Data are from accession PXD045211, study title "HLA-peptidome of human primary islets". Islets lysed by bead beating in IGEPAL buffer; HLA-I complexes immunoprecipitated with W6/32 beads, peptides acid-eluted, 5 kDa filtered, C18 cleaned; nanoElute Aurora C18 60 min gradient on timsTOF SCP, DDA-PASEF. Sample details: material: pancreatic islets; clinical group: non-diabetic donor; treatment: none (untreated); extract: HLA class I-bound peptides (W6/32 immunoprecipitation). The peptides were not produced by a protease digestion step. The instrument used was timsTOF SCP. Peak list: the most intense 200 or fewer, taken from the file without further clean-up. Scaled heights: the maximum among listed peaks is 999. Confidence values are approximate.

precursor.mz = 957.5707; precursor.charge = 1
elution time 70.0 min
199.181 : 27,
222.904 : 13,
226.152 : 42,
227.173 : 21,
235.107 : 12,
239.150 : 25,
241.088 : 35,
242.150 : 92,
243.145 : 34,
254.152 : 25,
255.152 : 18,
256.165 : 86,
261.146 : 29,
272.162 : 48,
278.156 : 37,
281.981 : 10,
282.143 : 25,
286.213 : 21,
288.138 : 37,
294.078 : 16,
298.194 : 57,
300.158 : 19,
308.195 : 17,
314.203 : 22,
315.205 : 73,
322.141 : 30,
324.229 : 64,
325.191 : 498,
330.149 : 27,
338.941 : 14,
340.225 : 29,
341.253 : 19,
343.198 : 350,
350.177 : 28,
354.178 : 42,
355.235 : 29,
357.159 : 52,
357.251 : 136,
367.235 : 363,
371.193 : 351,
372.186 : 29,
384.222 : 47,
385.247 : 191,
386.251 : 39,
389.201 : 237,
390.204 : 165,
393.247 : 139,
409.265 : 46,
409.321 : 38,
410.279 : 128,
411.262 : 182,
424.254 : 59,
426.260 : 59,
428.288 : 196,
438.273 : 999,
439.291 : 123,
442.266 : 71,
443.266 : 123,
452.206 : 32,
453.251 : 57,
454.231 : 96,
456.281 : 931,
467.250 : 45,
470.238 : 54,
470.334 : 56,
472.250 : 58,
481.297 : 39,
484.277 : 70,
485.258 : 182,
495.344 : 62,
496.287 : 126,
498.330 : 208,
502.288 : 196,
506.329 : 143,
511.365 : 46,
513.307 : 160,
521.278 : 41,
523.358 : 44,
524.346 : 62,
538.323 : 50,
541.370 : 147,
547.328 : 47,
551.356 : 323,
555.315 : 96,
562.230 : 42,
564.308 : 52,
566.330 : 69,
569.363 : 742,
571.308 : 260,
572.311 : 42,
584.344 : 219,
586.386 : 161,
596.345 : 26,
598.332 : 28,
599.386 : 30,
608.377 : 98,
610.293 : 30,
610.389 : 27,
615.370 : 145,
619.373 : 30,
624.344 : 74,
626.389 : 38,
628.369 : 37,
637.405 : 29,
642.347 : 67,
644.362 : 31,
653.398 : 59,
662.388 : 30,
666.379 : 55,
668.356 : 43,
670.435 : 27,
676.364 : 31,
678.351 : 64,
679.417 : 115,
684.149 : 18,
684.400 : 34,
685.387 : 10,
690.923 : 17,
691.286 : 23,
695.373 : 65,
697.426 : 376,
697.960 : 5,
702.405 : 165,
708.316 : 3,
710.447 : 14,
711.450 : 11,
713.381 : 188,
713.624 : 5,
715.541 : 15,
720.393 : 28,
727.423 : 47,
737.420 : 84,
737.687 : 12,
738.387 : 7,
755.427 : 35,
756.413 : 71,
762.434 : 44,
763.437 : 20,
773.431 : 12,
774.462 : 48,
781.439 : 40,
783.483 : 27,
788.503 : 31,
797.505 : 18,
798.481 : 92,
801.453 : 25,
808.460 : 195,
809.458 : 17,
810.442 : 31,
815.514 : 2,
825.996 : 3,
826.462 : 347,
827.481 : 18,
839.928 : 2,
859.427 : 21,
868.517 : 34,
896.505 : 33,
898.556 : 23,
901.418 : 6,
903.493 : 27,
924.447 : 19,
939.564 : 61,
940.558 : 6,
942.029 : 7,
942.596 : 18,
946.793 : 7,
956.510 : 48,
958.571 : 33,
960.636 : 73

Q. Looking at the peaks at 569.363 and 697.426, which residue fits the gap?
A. Subtraction gives 128.063, which matches the residue mass of glutamine (Q) (128.059).

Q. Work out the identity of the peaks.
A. 261.146 is y2; 389.201 is y3; 502.288 is y4; 615.370 is y5; 702.405 is y6; 773.431 is y7; 256.165 is b3; 343.198 is b4; 456.281 is b5; 569.363 is b6; 697.426 is b7; 826.462 is b8; 371.193 is y3-H2O; 484.277 is y4-H2O; 485.258 is y4-NH3; 598.332 is y5-NH3; 684.400 is y6-H2O; 685.387 is y6-NH3; 755.427 is y7-H2O; 756.413 is y7-NH3; 868.517 is y8-H2O; 325.191 is b4-H2O; 438.273 is b5-H2O; 551.356 is b6-H2O; 679.417 is b7-H2O; 808.460 is b8-H2O; 315.205 is a4; 428.288 is a5; 541.370 is a6; 798.481 is a8; 939.564 is precursor-H2O; 199.181 is int LL-CO; 227.173 is int LL; 242.150 is int LQ; 254.152 is int LAS-H2O; 272.162 is int LAS; 314.203 is int SLL; 355.235 is int LLQ; 385.247 is int LASL; 442.266 is int SLLQ; 386.251 is int LASL+i; 809.458 is b8-H2O+i; 940.558 is precursor-H2O+i

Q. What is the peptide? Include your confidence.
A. ALASLLQEL
Confidence: firm

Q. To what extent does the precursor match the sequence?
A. From the calculated m/z, 957.5615, an error of +9.6 ppm follows.

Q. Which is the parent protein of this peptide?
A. Neurosecretory protein VGF (VGF, O15240), residues 158 to 166.

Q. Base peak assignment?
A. m/z 438.273 = b5-H2O; the first 5 residues (ALASL), charge 1+ after loss of water.